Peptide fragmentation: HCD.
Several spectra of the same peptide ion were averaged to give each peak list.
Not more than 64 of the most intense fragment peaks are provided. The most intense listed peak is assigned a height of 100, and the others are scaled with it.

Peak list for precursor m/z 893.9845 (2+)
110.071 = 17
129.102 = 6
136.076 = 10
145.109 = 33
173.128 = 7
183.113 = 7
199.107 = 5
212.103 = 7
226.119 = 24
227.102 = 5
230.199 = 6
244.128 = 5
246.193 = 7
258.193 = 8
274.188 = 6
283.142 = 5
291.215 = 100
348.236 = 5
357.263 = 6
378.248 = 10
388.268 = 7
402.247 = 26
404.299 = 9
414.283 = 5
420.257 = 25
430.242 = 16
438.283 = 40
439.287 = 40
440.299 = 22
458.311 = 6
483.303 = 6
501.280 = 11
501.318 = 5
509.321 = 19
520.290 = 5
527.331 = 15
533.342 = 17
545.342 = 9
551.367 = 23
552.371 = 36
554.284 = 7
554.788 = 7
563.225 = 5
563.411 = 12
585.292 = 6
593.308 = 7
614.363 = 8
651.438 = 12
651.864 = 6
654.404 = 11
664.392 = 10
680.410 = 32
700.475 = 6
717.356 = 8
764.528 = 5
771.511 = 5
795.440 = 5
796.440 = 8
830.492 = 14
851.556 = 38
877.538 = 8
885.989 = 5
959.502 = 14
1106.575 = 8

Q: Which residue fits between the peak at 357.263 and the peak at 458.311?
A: Gap 101.048: threonine (T), residue mass 101.048.

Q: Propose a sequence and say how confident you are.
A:
* (itraq4)-LVTSHFYDFLEK(itraq4): very strong, 99%

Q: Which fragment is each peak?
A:
ion	m/z
y1	291.215
whole tag	145.109
y4	680.410
y2-H2O	402.247
y2	420.257
b3-H2O	440.299
imm(H)	110.071
y3	533.342
b4-H2O	527.331
b5-H2O	664.392
imm(Y)	136.076
b4	545.342
b1	258.193
b8++ isotope	554.788
b8++	554.284
b2	357.263
a1	230.199
b3	458.311
y1-NH3	274.188
internal-HFYD	563.225
y5	795.440

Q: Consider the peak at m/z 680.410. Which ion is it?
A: That peak, m/z 680.410, is y4: the last 4 residues (FLEK), charge 1+.

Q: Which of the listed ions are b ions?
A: b1, b2, b3, b4 and b8.

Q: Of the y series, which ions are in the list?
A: y1, y2, y3, y4 and y5.